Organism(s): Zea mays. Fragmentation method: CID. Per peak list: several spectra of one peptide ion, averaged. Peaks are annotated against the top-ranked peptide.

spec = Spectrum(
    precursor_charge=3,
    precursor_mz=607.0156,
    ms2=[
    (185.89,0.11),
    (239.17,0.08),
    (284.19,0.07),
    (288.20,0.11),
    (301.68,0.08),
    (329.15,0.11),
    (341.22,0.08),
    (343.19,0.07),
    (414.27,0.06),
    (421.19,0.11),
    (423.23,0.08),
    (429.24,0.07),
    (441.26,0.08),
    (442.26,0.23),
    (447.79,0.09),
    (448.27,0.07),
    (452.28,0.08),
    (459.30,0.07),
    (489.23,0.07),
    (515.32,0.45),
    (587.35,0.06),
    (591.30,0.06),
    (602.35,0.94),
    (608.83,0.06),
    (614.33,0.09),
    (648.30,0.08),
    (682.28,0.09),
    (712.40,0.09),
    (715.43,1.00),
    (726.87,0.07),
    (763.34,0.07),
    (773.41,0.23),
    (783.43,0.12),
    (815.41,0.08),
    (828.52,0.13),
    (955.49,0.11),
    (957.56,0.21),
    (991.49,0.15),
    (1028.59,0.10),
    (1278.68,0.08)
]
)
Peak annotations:
ion	m/z
internal GIL	284.19
y2	288.20
y6²⁺	301.68
a5	414.27
y4-NH3	441.26
b5	442.26
y5	515.32
y6	602.35
y7	715.43
b8-H2O	773.41
y8	828.52
y9	957.56
b10	991.49
y10	1028.59
y12	1278.68
Peptide matches:
1) GLTGLVSYAEILSGGILR (0.99)
Chemical formula: C82H139N21O25 | Theoretical neutral mass: 1818.0251 Da | Bond coverage: 9 of 17